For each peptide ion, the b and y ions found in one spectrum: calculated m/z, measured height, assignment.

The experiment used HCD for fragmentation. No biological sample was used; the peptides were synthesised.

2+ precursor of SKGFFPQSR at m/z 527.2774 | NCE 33
175.119 30 y1
216.134 210 b2
262.151 20 y2
273.156 30 b3
420.224 30 b4
483.761 110 y8(2+)
487.262 350 y4
567.293 30 b5
634.331 250 y5
781.399 150 y6
838.421 999 y7

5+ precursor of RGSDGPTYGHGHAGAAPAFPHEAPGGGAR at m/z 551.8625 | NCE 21
421.879 285 y13(3+)
450.869 71 b14(3+)
473.210 143 b5
474.548 285 b15(3+)
498.227 500 b16(3+)
514.273 143 y6
548.270 999 y11(2+)
585.310 71 y7
611.771 71 b12(2+)
632.315 571 y13(2+)
641.310 214 y21(3+)
695.665 143 y22(3+)
711.319 71 b15(2+)
729.347 71 y23(3+)
746.837 143 b16(2+)

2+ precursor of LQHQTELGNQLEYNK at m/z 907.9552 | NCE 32
147.113 70 y1
242.150 60 b2
261.156 190 y2
379.209 280 b3
424.219 270 y3
507.267 100 b4
553.262 130 y4
575.286 80 b10(2+)
608.315 60 b5
666.346 80 y5
737.358 130 b6
787.384 430 y13(2+)
794.404 70 y6
850.442 110 b7
908.447 999 y7
965.469 200 y8
1021.506 80 b9
1078.553 120 y9
1149.565 100 b10
1207.595 70 y10
1262.649 70 b11
1308.643 270 y11
1391.691 90 b12
1436.702 110 y12
1573.760 80 y13